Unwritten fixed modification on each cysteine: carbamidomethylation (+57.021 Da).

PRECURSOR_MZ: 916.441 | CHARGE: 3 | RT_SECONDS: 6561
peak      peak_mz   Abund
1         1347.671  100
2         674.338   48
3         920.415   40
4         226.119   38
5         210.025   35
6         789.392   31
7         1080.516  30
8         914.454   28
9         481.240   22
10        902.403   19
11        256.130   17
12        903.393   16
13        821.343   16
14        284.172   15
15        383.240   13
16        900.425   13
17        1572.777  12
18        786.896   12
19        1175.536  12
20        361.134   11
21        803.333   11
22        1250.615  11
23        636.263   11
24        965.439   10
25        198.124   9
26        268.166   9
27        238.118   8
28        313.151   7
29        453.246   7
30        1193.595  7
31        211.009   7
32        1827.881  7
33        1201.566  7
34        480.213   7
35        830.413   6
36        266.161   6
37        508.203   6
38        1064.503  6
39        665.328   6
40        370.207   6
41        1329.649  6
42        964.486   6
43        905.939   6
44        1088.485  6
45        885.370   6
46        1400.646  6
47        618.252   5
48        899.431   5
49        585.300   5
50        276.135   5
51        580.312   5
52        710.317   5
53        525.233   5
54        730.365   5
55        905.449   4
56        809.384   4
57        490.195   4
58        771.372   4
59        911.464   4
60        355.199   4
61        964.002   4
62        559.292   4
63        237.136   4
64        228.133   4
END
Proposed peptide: TGSDFQGQVPASPQPGLYQGFSDVHK
Chance of being right: 99%
Close rivals: nothing close
Calculated monoisotopic mass: 2746.2987 Da; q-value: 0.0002; Measured neutral mass: 2746.301 Da; Order not shown by the fragments: T1-D4, G7-Q8, P10-A11, P13-Q14, Y18-Q19, G20-F21, S22-D23, H25-K26
Labelled peaks: {"198.124": "internal PQ-CO", "226.119": "internal PQ", "228.133": "internal QV", "237.136": "internal VH", "238.118": "internal PAS-H2O", "256.130": "internal PAS", "266.161": "y2-H2O", "268.166": "internal VPA", "276.135": "internal FQ", "284.172": "y2", "313.151": "internal SPQ", "355.199": "internal VPAS", "361.134": "b4", "383.240": "y3", "481.240": "y4-NH3", "490.195": "b5-H2O", "508.203": "b5", "559.292": "internal PGLYQ", "585.300": "y5", "618.252": "b6-H2O", "636.263": "b6", "665.328": "y12-H2O++", "674.338": "y12++", "771.372": "y7-H2O", "786.896": "y14++", "789.392": "y7", "803.333": "b8-H2O", "821.343": "b8", "830.413": "y15++", "899.431": "y8-H2O", "900.425": "y8-NH3", "902.403": "b9-H2O", "903.393": "b9-NH3", "905.449": "y17-H2O++", "905.939": "y17-NH3++", "914.454": "y17++", "920.415": "b9", "964.002": "y18++", "1080.516": "y9", "1175.536": "b12", "1193.595": "y10", "1250.615": "y11", "1329.649": "y12-H2O", "1347.671": "y12", "1400.646": "b14", "1572.777": "y14", "1827.881": "y17"}

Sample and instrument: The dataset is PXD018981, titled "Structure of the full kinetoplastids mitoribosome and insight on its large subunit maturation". Species in the dataset: Leishmania tarentolae and Trypanosoma cruzi cruzi. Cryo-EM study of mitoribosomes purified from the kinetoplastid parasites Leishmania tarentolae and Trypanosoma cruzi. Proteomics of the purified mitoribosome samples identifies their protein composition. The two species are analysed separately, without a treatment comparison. The protease here was trypsin. Measured on Q Exactive.